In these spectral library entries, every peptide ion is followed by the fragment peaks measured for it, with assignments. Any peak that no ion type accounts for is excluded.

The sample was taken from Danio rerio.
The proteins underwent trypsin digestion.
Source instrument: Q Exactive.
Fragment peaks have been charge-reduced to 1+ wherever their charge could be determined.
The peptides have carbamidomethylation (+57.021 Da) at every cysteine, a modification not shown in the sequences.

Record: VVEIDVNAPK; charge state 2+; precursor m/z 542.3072
(102.0553) 12 = immonium E, (129.1022) 20 = y1-H2O
(130.0863) 13 = y1-NH3, (147.1127) 25 = y1
(171.1490) 100 = a2, (199.1438) 41 = b2
(201.1232) 15 = VE-CO internal, (229.1177) 12 = VE internal
(244.1654) 23 = y2, (315.2028) 8 = y3
(429.2453) 16 = y4, (528.3123) 10 = y5
(643.3411) 23 = y6, (756.4227) 27 = y7
(885.4655) 55 = y8
Est. probability: 99%